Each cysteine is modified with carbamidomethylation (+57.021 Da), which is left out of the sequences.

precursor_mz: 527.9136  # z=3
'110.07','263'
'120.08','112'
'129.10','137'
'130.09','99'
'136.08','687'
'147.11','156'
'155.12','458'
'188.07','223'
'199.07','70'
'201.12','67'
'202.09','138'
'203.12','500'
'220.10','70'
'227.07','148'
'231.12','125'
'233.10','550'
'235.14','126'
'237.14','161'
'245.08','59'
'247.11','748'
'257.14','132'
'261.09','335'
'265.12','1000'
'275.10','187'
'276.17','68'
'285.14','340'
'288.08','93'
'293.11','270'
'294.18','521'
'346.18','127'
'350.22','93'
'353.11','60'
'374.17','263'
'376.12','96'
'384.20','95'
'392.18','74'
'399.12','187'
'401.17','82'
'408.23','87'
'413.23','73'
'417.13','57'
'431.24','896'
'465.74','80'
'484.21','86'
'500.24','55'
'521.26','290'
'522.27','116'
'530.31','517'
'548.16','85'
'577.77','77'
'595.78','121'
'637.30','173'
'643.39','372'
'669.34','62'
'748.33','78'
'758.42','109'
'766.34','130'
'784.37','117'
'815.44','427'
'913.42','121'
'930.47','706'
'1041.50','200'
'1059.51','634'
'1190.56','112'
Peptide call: EYVMEDGDIVHFK
ID confidence: 0.99
Modified residues: none
Formula: C71H104N16O23S
Theoretical neutral mass: 1580.7181 Da
Precursor mass error: +0.6 ppm
Share of listed intensity explained: 77%
Bond coverage: 11 of 12
Source protein: Obg-like ATPase homolog (FUG_LOCUS477358, A0A4E9EI42)
Location: 384-396
Organism: Gibberella zeae
Measured neutral mass: 1580.719 Da
Residues the ladder does not order: E1-Y2
Annotation: immonium H = 110.07, immonium F = 120.08, y1-H2O = 129.10, y1-NH3 = 130.09, immonium Y = 136.08, y1 = 147.11, internal VM-CO = 203.12, internal ED-H2O = 227.07, internal VM = 231.12, internal ME-CO = 233.10, internal VH = 237.14, internal ED = 245.08, internal HF-CO = 257.14, internal ME = 261.09, a2 = 265.12, b2-H2O = 275.10, y2-H2O = 276.17, internal HF = 285.14, internal DGD = 288.08, b2 = 293.11, y2 = 294.18, internal IVH = 350.22, b3-H2O = 374.17, internal MED = 376.12, internal VHF = 384.20, b3 = 392.18, internal DGDI = 401.17, y7 2+ = 408.23, y3-H2O = 413.23, internal EDGD = 417.13, y3 = 431.24, y8 2+ = 465.74, y9-H2O 2+ = 521.26, y4 = 530.31, y10 2+ = 595.78, y5 = 643.39, y6 = 758.42, y7 = 815.44, y8 = 930.47, y9-H2O = 1041.50, y9 = 1059.51, y10 = 1190.56

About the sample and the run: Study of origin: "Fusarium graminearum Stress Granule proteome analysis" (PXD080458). The sample analysed here came from Fusarium graminearum. Sample conditions: extract: stress granule-enriched fraction. The digestion used trypsin. These spectra were measured on Q Exactive.